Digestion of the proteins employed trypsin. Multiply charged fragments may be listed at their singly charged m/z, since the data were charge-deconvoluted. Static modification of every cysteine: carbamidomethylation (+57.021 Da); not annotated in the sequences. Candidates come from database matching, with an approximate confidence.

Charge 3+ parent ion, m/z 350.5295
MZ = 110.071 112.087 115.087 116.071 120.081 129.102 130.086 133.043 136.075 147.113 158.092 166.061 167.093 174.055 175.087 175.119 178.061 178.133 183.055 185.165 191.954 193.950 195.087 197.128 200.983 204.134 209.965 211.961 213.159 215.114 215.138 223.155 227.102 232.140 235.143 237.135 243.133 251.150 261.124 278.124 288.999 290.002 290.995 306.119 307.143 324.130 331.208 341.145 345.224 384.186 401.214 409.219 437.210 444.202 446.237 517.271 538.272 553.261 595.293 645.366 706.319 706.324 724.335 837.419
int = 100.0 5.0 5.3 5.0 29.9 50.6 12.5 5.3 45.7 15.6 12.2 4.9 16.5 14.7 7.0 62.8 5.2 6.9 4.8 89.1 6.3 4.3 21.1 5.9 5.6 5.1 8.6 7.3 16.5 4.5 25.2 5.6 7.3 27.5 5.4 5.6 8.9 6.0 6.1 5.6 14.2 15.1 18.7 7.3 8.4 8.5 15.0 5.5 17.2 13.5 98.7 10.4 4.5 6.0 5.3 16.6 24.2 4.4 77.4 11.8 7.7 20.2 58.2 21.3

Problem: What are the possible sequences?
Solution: LVLEGHPER
Certainty: 0.99
Also possible: none

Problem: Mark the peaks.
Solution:
ion	m/z
Imm-H	110.071
Imm-R-NH3	112.087
y1-NH3	158.092
int GH-CO	167.093
y1	175.119
a2	185.165
int GH	195.087
b2	213.159
int LE-CO	215.138
int PE	227.102
int LE	243.133
y4-NH3^2	261.124
int EGH-H2O	306.119
int EGH	324.130
y3-NH3	384.186
y3	401.214
int LEGH	437.210
y4	538.272
y5	595.293
y6-H2O	706.324
y6	724.335
y7	837.419